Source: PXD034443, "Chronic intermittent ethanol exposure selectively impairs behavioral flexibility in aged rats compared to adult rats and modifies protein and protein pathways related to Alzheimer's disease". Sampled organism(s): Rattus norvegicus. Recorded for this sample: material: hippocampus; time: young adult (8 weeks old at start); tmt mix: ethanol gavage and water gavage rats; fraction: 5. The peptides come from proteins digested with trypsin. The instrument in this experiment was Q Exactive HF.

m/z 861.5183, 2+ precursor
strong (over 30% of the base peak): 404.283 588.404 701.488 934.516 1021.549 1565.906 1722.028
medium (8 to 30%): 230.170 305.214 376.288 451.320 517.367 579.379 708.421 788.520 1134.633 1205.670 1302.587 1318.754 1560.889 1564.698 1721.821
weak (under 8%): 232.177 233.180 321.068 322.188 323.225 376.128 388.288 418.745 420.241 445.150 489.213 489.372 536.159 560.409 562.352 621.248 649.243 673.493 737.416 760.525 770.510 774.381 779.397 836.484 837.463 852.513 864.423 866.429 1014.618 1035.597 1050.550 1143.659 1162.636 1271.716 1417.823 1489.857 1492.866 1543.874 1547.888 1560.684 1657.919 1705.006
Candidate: [+304.2071]-VLAISPEEQK[+304.2071]
Confidence: 0.99
Error: +0.0 ppm
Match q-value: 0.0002
Protein match: Unconventional myosin-XVIIIa (Myo18a, D3ZFD0)
Organism: Rattus norvegicus
Observed mass: 1721.022 Da
Fragment ions: 305.214 -> cleaved tag, 376.288 -> a1, 404.283 -> b1, 451.320 -> y1, 489.372 -> a2, 517.367 -> b2, 560.409 -> a3, 562.352 -> y2-NH3, 579.379 -> y2, 588.404 -> b3, 673.493 -> a4, 701.488 -> b4, 708.421 -> y3, 760.525 -> a5, 770.510 -> b5-H2O, 788.520 -> b5, 837.463 -> y4, 852.513 -> parent-H2O++, 934.516 -> y5, 1014.618 -> b7, 1021.549 -> y6, 1134.633 -> y7, 1143.659 -> b8, 1205.670 -> y8, 1271.716 -> b9, 1318.754 -> y9, 1722.028 -> parent